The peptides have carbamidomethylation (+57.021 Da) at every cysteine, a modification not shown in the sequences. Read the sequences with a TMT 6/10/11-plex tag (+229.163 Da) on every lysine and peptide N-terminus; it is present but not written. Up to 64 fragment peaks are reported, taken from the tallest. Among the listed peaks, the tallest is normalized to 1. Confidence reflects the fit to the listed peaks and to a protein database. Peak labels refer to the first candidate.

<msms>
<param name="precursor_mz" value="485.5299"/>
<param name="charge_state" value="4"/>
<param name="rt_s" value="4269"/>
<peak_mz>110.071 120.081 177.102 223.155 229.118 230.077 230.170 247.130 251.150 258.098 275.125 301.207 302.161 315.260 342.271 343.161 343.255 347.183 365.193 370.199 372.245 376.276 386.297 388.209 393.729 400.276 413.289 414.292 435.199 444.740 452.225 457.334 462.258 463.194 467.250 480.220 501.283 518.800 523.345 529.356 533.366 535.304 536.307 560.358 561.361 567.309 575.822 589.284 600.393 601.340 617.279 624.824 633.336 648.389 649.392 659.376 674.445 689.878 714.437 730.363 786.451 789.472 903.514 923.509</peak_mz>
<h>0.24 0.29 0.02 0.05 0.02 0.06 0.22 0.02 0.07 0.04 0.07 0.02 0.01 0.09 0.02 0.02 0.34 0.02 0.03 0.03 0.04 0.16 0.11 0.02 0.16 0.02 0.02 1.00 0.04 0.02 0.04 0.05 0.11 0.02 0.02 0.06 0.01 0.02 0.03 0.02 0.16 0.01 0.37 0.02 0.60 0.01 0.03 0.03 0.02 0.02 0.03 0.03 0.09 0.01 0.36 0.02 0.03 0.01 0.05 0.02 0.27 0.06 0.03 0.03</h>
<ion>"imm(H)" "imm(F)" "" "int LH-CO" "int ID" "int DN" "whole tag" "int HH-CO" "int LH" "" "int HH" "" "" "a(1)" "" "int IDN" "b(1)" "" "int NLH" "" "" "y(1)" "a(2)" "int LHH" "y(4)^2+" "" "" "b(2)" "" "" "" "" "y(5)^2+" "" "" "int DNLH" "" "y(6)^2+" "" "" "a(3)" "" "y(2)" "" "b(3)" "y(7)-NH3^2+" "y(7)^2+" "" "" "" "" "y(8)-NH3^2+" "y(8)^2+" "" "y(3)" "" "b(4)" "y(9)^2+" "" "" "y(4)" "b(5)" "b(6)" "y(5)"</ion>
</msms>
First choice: LAFIDNLHHLCK (99%)
Monoisotopic mass: 1938.0915 Da; Error: -0.5 ppm; Backbone bonds with an ion: 11 of 11; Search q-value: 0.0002; Neutral mass: 1938.090 Da; Residues the ladder does not order: none

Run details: The study covers Homo sapiens and Mus musculus. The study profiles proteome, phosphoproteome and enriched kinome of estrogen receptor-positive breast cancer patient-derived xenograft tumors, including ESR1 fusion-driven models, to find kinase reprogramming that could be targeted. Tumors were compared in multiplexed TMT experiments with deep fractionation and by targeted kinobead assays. The sample: material: patient-derived xenograft tumor; clinical group: ER-positive breast cancer; fraction: 05. Protease: trypsin. MS/MS on LTQ Orbitrap, fragmentation by HCD.